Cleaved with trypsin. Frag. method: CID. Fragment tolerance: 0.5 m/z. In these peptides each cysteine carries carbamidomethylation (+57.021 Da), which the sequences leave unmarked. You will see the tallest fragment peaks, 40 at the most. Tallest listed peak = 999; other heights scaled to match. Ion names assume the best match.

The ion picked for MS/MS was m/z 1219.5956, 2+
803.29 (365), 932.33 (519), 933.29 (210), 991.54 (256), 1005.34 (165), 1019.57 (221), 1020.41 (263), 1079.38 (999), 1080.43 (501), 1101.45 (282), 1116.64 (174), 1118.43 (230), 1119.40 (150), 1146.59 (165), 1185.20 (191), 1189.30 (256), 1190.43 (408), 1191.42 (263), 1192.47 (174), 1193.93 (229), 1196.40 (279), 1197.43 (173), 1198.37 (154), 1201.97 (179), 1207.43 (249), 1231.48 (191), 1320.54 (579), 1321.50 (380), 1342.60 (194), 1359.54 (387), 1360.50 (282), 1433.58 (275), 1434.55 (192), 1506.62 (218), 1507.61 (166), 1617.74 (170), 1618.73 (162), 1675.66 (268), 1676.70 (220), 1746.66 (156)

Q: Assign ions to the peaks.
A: y7 = 803.29, y8 = 932.33, y9 = 1079.38, y10 = 1207.43, y11 = 1320.54, y12 = 1433.58, y14 = 1675.66, y15 = 1746.66, y17++ = 1020.41, b9 = 1005.34, b10 = 1118.43, b11 = 1231.48, b12 = 1359.54, b13 = 1506.62, b10-NH3 = 1101.45, b12-NH3 = 1342.60, b14-H2O = 1617.74, y8 isotope = 933.29, y9 isotope = 1080.43, b10 isotope = 1119.40, y11 isotope = 1321.50, b12 isotope = 1360.50, y12 isotope = 1434.55, b13 isotope = 1507.61, b14-H2O isotope = 1618.73, y14 isotope = 1676.70

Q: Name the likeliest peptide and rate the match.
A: GTQLYEANQLLQFENNAEDLK
Confidence: 99%
Alternatives: -

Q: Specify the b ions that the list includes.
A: b9, b10, b11, b12 and b13.

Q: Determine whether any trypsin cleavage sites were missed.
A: Missed sites: 0.